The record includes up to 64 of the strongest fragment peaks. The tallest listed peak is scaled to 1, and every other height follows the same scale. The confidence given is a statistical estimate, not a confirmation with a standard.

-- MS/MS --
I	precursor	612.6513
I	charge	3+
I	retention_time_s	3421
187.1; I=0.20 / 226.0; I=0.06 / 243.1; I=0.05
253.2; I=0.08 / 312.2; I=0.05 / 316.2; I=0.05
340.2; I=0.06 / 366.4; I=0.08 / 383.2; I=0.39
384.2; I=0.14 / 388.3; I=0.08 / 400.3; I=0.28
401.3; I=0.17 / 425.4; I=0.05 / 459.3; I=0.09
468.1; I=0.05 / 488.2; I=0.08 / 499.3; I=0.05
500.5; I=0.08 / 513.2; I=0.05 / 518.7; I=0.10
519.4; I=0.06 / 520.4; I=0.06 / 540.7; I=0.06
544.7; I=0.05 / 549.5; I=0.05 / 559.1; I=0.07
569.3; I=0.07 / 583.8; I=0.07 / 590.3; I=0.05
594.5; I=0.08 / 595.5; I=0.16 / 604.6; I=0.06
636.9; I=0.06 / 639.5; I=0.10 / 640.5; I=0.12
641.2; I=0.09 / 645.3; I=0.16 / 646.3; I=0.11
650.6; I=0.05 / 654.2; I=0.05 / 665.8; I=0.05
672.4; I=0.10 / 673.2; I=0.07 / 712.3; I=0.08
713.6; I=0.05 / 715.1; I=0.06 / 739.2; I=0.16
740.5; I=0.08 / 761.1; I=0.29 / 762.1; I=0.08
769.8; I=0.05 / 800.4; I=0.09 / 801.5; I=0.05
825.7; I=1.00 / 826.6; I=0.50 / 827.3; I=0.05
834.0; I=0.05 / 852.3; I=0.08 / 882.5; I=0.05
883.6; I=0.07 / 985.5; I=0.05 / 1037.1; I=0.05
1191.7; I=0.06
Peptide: SVEGDALKPYMWAQLK
Certainty: 99%
Runners-up: -
Calculated monoisotopic mass: 1834.9288 Da; Precursor error: +1.8 ppm; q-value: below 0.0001; Protein match: Ferric nitrobindin-like protein (H641_05520, U1GIN8); Protein positions: 149-164; Protein's organism: Cutibacterium granulosum; Neutral mass: 1834.932 Da
Annotated peaks: y3 (388.3), y4 (459.3), y5 (645.3), y8^2 (518.7), y10^2 (639.5), y13^2 (761.1), y14^2 (825.7), b2 (187.1), b3 (316.2), b5 (488.2), b6 (559.1), b7 (672.4), b8 (800.4), b11 (1191.7), y2-NH3 (243.1), b8 isotope (801.5)

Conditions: The biological material was derived from Cutibacterium granulosum DSM 20700. The digesting enzyme was trypsin. Fragmentation: CID; instrument: Orbitrap Fusion Lumos. Fragment m/z values are accurate only to about 0.5.